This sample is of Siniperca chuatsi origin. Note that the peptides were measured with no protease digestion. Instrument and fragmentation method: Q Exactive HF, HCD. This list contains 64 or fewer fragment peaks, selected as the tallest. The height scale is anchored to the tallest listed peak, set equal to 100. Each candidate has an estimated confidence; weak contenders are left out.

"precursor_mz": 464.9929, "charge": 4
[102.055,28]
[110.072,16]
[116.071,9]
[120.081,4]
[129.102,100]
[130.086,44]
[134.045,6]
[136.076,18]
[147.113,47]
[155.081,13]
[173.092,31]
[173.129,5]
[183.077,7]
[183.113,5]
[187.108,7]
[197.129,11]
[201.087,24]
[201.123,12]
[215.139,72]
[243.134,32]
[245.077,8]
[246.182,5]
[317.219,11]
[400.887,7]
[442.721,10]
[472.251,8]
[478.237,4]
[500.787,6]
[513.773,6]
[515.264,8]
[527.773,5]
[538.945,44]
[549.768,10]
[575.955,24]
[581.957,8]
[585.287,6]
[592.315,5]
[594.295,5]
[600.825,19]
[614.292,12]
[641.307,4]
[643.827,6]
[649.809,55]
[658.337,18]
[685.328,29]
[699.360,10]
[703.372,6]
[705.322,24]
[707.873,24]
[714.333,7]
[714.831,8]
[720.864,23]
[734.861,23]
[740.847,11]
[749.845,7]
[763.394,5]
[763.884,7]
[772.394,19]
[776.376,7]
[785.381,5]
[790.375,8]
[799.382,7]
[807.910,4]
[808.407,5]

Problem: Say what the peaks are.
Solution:
- y1 +K, 147.113
- y2 +V, 246.182
- y3 +A, 317.219
- y9^2, 500.787
- y11^2 +AE, 600.825
- y11^3, 400.887
- y12^2 +D, 658.337
- y13^2 +V, 707.873
- y13^3, 472.251
- y14^2 +E, 772.394
- y14^3, 515.264
- y15^2 +A, 807.910
- y15^3, 538.945
- y16^3 +E, 581.957
- b2 +LE, 243.134
- y1-18, 129.102
- y1-17, 130.086
- y11-17^2, 592.315
- y13-17^2, 699.360
- y14-18^2, 763.394
- y14-17^2, 763.884
- a2, 215.139
- Imm-E, 102.055
- y15^2 13C, 808.407

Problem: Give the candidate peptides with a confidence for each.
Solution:
  LEAEVDAEQRRGADAVK, probability 99%

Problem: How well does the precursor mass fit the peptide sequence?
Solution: Theoretical m/z 464.9920; mass error +2.0 ppm.